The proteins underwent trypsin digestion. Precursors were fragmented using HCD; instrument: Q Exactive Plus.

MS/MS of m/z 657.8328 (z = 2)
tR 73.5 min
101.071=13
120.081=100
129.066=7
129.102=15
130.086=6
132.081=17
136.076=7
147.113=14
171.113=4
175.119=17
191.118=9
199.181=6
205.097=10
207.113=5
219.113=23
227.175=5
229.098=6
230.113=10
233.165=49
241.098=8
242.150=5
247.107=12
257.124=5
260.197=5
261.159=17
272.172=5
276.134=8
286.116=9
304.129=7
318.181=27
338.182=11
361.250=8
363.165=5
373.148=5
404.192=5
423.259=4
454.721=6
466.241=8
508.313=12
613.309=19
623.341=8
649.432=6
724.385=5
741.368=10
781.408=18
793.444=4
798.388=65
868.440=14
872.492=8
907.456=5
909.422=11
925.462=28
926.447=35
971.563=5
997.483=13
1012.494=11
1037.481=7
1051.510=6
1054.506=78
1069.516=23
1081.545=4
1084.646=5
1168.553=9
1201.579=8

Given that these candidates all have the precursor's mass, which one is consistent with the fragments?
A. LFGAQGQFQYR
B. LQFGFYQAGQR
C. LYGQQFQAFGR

LFGAQGQFQYR, candidate A.

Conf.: 0.99
Interpreted peaks: 175.12 y1, 338.18 y2, 466.24 y3, 613.31 y4, 741.37 y5, 798.39 y6, 926.45 y7, 997.48 y8, 1054.51 y9, 1201.58 y10, 261.16 b2, 318.18 b3, 909.42 y7-NH3, 1037.48 y9-NH3, 233.17 a2, 129.07 internal GA, 205.10 internal FG, 257.12 internal GAQ, 276.13 internal QF, 404.19 internal QFQ, 101.07 imm Q, 120.08 imm F, 136.08 imm Y